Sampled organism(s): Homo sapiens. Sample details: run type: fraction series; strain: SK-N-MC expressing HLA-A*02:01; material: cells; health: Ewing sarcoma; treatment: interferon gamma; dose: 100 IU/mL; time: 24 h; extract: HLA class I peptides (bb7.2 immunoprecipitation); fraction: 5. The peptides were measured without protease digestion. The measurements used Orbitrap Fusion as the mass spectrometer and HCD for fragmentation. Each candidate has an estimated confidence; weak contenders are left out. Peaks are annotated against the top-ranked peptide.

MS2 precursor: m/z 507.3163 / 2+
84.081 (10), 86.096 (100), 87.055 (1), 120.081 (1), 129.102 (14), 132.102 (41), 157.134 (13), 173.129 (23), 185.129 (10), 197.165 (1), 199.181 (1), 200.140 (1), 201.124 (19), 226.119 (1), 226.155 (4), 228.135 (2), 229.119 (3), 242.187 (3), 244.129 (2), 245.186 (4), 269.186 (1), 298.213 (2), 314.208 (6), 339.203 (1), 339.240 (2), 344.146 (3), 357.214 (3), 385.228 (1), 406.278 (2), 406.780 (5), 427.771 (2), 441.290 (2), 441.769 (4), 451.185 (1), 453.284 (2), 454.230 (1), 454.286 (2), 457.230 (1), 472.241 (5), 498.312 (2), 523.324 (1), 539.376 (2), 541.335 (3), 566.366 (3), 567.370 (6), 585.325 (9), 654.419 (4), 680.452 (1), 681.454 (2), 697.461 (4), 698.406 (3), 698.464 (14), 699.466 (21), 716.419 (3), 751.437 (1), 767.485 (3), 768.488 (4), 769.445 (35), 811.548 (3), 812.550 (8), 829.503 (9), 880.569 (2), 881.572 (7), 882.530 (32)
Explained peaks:
y1 +L: 132.102
y2 +I: 245.186
y6: 716.419
y7 +L: 829.503
b2 +AL: 185.129
b3 +L: 298.213
b5 +KD: 541.335
b6 +L: 654.419
b7 +D: 769.445
b7^2+: 385.228
b8 +I: 882.530
b8^2+: 441.769
y6-H2O: 698.406
b5-H2O: 523.324
b7-H2O: 751.437
a2: 157.134
prec-H2O^2+: 498.312
int DL-CO: 201.124
int DL: 229.119
int LK: 242.187
int KD: 244.129
int DLD: 344.146
int LKD: 357.214
int DLDI: 457.230
int KDLD: 472.241
immonium K-NH3: 84.081
immonium L/I: 86.096
Putative peptide: ALLKDLDIL (99%)
Formula: C47H84N10O14
Theoretical neutral mass: 1012.6168 Da
Explained intensity: 66%
From protein: Centromere protein Q (CENPQ, Q7L2Z9)
Residues whose order the peaks leave open: A1-L2, K4-D5